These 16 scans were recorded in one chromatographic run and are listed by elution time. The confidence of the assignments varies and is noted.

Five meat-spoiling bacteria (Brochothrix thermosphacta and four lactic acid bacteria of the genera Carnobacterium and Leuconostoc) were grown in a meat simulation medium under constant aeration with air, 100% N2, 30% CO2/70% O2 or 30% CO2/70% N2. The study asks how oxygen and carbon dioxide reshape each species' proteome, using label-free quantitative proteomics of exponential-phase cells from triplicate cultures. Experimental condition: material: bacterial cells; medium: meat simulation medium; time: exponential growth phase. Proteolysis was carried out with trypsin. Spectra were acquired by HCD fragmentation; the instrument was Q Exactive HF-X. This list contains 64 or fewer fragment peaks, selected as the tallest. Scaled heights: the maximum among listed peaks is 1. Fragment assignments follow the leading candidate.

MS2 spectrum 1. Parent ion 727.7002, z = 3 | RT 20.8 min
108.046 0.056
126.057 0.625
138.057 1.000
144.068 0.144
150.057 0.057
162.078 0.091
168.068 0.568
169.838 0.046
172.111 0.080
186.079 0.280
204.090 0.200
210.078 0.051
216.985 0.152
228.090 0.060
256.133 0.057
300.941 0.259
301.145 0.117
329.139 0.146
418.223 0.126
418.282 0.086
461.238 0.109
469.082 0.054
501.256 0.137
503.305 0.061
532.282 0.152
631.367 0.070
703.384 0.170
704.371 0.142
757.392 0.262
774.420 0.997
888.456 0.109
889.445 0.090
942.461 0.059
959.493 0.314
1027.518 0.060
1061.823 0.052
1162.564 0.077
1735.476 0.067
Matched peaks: no assignments
Putative peptide: no confident match

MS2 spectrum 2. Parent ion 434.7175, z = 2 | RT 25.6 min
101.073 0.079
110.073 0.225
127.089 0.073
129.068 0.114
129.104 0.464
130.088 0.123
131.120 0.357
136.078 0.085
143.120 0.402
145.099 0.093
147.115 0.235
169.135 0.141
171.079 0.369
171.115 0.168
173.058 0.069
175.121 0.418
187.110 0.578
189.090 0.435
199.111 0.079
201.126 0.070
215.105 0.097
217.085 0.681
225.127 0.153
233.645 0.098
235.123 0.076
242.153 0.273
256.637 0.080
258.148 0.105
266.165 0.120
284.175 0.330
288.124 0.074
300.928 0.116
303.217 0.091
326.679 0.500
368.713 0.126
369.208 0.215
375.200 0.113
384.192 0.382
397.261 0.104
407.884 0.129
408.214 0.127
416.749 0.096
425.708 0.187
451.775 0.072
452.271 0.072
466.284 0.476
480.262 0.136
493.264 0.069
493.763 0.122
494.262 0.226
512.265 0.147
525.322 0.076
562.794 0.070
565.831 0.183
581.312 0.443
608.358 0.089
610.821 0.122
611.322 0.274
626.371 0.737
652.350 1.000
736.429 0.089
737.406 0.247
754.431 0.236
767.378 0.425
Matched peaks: no assignments
Putative peptide: unassigned

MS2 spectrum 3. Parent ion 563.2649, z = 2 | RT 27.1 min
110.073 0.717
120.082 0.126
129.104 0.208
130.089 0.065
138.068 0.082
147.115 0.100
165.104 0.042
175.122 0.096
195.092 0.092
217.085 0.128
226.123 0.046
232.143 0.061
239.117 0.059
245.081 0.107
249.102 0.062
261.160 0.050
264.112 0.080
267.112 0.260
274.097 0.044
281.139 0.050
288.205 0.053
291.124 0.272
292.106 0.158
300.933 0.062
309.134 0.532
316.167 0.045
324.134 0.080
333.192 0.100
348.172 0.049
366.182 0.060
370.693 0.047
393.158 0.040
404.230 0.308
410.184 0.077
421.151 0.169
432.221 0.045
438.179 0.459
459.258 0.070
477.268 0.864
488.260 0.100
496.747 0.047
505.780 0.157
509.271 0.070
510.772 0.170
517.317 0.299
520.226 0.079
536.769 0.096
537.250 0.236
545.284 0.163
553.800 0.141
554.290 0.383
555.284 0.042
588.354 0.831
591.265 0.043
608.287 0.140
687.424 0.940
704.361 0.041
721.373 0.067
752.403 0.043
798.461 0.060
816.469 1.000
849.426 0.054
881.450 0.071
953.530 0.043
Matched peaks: no assignments
Putative peptide: none found

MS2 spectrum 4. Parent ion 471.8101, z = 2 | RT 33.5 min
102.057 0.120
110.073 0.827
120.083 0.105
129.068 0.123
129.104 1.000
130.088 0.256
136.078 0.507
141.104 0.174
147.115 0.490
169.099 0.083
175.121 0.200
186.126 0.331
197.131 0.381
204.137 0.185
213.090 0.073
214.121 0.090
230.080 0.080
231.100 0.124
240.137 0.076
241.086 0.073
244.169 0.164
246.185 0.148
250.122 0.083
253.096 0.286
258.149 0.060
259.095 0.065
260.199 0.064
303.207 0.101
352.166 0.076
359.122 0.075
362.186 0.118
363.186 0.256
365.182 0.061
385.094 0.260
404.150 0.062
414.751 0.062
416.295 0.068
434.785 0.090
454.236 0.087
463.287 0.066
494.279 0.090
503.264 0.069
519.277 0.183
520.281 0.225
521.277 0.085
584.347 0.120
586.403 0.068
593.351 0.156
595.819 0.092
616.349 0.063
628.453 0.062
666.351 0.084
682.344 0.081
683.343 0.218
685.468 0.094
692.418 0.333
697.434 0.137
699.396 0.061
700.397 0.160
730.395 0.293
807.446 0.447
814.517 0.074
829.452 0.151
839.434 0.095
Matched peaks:
m/z 129.104: y1-H2O
m/z 130.088: y1-NH3
m/z 147.115: y1
m/z 246.185: y2
m/z 454.236: b4-NH3
m/z 584.347: b5
m/z 697.434: b6
m/z 814.517: y7
Putative peptide: KINDLLVK (confidence 75%)
Looks chimeric with: HDVVAFTR (2+, m/z 472.76): y1 175.121, b2 253.096, b3 352.166, y4 494.279, y5 593.351, y6 692.418, y7 807.446

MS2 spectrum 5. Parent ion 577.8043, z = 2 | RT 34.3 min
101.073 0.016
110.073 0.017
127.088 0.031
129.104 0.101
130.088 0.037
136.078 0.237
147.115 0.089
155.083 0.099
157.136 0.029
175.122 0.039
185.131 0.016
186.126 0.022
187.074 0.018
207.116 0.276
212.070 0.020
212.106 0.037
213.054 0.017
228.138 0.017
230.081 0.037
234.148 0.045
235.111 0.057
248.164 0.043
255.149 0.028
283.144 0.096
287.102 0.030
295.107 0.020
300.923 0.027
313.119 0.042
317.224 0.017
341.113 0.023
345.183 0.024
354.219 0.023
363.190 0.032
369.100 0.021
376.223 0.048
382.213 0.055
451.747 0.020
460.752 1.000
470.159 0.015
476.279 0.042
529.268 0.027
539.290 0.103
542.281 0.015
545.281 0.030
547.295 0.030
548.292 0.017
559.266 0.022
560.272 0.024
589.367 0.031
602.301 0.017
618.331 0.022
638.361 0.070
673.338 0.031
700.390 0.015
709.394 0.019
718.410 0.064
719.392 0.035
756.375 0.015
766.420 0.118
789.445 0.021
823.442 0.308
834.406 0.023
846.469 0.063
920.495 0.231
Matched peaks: no assignments
Putative peptide: unknown

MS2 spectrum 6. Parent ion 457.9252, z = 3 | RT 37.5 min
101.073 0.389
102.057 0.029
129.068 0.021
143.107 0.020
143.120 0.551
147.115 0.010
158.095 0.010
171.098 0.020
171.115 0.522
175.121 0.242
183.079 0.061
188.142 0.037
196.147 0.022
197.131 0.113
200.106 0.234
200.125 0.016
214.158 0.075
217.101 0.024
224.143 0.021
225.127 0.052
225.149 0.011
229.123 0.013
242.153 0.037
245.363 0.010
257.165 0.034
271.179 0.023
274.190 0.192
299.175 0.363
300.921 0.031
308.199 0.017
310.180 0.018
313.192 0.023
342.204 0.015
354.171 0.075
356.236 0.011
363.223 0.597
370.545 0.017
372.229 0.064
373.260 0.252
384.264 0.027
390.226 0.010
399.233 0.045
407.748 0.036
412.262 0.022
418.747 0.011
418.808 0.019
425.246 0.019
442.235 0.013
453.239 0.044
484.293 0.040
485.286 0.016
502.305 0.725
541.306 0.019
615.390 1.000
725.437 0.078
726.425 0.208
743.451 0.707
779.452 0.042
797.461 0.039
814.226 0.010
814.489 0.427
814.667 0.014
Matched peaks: no assignments
Putative peptide: none found

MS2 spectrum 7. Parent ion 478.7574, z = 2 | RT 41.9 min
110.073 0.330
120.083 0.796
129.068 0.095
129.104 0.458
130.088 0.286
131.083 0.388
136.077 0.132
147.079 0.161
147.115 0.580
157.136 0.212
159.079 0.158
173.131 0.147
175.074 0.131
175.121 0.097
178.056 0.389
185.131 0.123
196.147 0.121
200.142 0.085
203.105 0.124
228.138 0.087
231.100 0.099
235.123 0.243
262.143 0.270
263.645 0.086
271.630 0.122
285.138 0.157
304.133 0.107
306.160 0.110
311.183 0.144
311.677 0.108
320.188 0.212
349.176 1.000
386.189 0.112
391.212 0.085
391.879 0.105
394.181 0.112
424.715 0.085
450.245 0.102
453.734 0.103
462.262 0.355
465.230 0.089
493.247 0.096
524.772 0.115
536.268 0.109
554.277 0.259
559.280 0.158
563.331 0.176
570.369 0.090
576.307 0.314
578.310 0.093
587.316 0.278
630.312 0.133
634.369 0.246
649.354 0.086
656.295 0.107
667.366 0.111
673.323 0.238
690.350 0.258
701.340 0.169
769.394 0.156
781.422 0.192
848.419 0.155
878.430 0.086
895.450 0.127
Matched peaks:
m/z 120.083: imm F
m/z 129.104: y1-H2O
m/z 130.088: y1-NH3
m/z 147.079: a2
m/z 147.115: y1
m/z 175.074: b2
m/z 304.133: b3-H2O
m/z 450.245: y4
m/z 563.331: y5
m/z 570.369: y6-CH4SO
m/z 634.369: y6
Putative peptide: SSFAIM(ox)VGK as its M+1 isotope (confidence 85%)
Residues whose order the peaks leave open: M6-G8
Looks chimeric with: SATESLFAHVC(cam)SK (3+, m/z 479.57): b2 159.079, y3 394.181, y4 493.247, y5 630.312, y7 848.419

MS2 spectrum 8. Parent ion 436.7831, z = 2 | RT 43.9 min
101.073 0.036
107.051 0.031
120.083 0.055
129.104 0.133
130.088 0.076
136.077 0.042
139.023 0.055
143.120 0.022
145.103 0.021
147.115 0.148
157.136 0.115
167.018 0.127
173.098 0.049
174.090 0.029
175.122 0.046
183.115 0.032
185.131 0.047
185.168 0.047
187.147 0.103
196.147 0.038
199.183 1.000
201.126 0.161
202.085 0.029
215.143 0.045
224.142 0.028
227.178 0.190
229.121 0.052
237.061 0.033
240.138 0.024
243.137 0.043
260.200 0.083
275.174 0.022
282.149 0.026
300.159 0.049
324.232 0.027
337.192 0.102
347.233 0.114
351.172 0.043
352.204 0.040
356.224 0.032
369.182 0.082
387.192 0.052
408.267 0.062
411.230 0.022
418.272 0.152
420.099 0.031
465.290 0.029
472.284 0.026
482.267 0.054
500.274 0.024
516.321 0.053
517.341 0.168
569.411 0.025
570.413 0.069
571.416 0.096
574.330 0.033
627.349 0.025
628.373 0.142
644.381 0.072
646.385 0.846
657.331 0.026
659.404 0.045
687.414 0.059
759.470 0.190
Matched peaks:
m/z 129.104: y1-H2O
m/z 130.088: y1-NH3
m/z 147.115: y1
m/z 199.183: a2
m/z 201.126: y4-NH3^2
m/z 215.143: int(IE-CO)
m/z 227.178: b2
m/z 229.121: int(EV)
m/z 243.137: int(IE)
m/z 260.200: y2
m/z 282.149: int(EVA-H2O)
m/z 300.159: int(EVA)
m/z 347.233: y3
m/z 356.224: b3
m/z 387.192: int(EVAS)
m/z 418.272: y4
m/z 517.341: y5
m/z 628.373: y6-H2O
m/z 646.385: y6
m/z 759.470: y7
Putative peptide: LIEVASLK (confidence 99%)
Source protein: P-type Ca(2+) transporter (RAK27_10050, A0AAW9K9P9); Residues whose order the peaks leave open: none

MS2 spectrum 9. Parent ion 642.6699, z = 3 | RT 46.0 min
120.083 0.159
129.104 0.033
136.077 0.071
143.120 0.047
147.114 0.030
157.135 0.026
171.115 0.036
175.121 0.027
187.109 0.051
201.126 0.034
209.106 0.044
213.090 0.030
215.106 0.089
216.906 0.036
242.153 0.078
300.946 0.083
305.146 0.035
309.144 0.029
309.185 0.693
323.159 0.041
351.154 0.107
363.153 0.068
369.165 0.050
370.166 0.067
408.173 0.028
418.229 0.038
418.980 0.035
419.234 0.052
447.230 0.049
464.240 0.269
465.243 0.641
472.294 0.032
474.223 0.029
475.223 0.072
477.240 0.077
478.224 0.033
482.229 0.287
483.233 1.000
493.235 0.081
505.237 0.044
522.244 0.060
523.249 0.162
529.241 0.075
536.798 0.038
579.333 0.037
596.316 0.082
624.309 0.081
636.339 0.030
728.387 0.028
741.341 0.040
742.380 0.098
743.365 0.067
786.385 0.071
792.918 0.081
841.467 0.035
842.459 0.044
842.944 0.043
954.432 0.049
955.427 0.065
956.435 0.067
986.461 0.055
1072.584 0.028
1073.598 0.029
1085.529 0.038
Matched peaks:
m/z 120.083: imm F
m/z 129.104: y1-H2O
m/z 136.077: imm Y
m/z 147.114: y1
m/z 209.106: b2
m/z 579.333: b6
m/z 786.385: y6
m/z 841.467: b8
m/z 986.461: y8
m/z 1085.529: y9
Putative peptide: AHSLVAYVVAEPHEFEK (confidence 40%)

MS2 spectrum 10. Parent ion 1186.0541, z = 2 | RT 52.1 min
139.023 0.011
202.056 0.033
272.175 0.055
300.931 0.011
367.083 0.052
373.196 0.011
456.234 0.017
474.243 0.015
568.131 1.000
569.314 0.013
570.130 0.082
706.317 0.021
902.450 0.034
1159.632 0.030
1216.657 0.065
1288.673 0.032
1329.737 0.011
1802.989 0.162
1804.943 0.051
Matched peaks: no assignments
Putative peptide: no reliable match

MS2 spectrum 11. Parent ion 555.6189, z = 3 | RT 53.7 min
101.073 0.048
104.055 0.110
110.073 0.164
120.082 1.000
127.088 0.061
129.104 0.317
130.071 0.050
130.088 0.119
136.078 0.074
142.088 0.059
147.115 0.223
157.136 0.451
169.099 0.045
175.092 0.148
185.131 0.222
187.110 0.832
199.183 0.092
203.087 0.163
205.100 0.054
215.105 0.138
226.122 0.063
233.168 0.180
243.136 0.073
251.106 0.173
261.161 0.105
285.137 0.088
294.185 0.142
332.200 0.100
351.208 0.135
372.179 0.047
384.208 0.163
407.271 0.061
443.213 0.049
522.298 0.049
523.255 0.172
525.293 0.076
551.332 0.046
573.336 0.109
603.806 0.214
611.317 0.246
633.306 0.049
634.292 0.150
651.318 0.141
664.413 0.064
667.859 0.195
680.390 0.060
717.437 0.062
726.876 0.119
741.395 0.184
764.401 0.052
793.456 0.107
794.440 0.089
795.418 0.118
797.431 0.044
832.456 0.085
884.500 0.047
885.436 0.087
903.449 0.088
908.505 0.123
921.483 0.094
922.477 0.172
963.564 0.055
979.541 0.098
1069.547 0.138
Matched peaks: no assignments
Putative peptide: no reliable match

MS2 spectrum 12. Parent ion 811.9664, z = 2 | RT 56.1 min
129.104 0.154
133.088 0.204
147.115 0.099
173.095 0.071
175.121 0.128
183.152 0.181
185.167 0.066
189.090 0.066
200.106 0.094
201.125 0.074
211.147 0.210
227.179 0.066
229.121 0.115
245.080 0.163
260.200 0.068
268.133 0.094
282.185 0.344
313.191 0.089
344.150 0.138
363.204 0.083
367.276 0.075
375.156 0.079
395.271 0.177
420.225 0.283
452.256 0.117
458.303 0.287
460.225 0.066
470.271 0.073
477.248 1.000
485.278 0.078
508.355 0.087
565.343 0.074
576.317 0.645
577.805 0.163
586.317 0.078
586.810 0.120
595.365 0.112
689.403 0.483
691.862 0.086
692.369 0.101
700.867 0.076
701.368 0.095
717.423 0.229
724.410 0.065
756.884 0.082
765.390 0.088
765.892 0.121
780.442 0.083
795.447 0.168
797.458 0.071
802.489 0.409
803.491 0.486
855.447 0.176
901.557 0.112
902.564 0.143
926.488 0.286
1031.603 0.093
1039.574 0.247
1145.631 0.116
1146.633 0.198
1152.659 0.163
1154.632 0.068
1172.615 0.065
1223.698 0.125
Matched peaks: no assignments
Putative peptide: not identified

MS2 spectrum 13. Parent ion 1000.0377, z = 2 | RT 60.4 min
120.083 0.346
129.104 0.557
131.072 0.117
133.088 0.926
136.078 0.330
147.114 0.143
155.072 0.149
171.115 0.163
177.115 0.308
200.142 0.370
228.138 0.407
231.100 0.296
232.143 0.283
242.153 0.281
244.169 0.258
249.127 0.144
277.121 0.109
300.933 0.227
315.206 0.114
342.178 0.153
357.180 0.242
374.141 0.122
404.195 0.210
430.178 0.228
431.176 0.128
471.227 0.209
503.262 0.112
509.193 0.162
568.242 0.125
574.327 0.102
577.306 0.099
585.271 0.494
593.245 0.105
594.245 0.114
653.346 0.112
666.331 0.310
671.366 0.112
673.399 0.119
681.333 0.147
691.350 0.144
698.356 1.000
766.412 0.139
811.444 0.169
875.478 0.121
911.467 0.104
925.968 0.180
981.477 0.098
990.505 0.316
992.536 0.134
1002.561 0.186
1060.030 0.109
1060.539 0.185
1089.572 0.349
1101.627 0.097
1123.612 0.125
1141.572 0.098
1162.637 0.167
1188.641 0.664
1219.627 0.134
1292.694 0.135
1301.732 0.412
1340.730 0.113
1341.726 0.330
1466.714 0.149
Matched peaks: no assignments
Putative peptide: unassigned

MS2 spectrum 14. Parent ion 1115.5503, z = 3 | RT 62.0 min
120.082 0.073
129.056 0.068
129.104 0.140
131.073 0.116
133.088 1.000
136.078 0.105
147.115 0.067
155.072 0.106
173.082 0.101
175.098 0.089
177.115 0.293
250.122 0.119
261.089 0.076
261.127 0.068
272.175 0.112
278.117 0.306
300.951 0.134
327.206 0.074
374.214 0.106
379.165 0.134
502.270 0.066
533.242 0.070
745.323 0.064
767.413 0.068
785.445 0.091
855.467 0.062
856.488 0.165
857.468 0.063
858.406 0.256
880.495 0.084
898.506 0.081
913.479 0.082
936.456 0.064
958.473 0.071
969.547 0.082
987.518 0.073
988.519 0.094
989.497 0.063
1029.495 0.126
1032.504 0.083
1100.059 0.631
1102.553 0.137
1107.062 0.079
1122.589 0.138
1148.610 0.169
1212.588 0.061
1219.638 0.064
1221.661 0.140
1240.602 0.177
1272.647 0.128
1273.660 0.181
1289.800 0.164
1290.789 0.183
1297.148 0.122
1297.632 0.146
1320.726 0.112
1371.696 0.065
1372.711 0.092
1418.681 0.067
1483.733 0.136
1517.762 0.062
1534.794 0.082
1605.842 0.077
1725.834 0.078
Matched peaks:
m/z 120.082: imm F
m/z 129.104: y1-H2O
m/z 136.078: imm Y
m/z 147.115: y1
m/z 250.122: a2
m/z 261.089: b2-NH3
m/z 278.117: b2
m/z 379.165: b3
m/z 533.242: y10^2
m/z 936.456: y9
m/z 989.497: y28^3
m/z 1240.602: y24^2
m/z 1297.148: y25^2
m/z 1483.733: y28^2
Putative peptide: NYTPYLIGNAGSQSLTHFLAMEGMGESLTNK (confidence 60%)

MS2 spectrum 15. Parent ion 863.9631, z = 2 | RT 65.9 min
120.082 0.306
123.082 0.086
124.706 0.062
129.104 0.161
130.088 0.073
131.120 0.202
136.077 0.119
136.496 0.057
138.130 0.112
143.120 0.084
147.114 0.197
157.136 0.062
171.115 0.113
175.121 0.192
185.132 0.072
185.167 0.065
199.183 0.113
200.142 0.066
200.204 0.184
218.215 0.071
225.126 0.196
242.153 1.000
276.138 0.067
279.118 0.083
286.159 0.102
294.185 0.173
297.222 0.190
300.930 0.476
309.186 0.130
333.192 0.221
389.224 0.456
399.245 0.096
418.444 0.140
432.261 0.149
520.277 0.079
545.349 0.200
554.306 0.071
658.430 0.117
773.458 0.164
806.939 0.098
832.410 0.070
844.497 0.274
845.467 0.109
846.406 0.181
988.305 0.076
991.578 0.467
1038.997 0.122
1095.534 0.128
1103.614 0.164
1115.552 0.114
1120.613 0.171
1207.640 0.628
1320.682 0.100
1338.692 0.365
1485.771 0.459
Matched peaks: no assignments
Putative peptide: no reliable match

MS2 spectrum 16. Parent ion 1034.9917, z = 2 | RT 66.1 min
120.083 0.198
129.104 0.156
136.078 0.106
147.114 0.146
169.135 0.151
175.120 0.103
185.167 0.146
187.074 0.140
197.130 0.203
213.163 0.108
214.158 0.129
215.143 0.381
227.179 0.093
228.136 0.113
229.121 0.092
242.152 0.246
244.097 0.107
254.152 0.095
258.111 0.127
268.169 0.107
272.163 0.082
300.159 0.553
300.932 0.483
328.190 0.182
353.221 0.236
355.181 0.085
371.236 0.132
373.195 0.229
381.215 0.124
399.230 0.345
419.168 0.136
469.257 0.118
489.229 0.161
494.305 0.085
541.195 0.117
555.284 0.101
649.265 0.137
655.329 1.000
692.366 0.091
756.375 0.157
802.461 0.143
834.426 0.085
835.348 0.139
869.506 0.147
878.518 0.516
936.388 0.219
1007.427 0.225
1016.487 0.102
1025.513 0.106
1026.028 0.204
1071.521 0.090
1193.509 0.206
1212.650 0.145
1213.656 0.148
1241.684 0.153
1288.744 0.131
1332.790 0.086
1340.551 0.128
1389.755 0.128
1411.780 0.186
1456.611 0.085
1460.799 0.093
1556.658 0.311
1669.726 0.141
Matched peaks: no assignments
Putative peptide: no peptide assigned